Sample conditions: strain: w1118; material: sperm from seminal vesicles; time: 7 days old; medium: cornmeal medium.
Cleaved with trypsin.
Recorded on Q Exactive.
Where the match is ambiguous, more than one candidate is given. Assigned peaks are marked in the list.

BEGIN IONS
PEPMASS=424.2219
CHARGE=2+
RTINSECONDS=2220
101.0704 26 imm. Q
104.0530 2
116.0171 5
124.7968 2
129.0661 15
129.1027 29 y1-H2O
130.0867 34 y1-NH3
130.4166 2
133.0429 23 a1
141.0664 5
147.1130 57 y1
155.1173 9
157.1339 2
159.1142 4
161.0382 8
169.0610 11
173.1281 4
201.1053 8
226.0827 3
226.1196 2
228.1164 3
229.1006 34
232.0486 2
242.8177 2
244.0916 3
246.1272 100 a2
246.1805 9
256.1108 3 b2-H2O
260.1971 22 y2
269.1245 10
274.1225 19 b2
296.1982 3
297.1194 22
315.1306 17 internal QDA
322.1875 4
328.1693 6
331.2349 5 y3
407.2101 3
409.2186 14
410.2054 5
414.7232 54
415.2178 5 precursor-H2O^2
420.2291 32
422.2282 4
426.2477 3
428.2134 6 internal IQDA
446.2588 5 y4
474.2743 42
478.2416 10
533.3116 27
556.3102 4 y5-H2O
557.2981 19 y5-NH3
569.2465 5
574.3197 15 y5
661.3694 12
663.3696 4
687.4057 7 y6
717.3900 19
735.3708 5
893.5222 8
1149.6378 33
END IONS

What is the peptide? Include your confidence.
- C[+57.0215]IQDAIK, probability 0.99

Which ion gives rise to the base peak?
m/z 246.1272 is a2: the first 2 residues (CI), charge 1+, minus CO.

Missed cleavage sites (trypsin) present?
It has none.

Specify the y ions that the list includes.
y1, y2, y3, y4, y5 and y6.